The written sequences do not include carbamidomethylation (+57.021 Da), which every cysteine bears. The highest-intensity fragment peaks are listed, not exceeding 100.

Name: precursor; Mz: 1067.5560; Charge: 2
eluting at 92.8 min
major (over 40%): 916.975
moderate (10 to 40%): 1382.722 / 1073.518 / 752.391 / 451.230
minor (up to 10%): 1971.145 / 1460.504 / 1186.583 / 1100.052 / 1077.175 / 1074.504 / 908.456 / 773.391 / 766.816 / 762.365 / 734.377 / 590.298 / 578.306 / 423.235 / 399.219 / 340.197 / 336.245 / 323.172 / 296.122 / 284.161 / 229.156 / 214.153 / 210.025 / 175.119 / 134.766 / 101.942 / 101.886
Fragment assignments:
m/z 175.119: y1+
m/z 284.161: b3-H2O+
m/z 323.172: int PPQ
m/z 399.219: b4+
m/z 451.230: int PPQQ
m/z 734.377: b7-H2O+
m/z 752.391: b7+
m/z 762.365: y6+
m/z 908.456: y16-NH3++
m/z 916.975: y16++
m/z 1073.518: y9+
m/z 1186.583: y10+
m/z 1382.722: y12+
Proposed peptide: TSLPPQQPVLPVDEESLER, probability 90%
Molecular formula: C93H152N24O33
Calculated monoisotopic mass: 2133.0954 Da
Explained intensity: 73%
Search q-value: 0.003
Source protein: S1 motif domain-containing protein (AXG93_4080s1040, A0A176VUZ3)
Order not fixed by the main ion series: T1-L3, P5-Q7, P8-V9, P11-D13, E14-E18

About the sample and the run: Source species: Marchantia polymorpha. Proteins were digested with trypsin. Data were collected with HCD fragmentation on Q Exactive.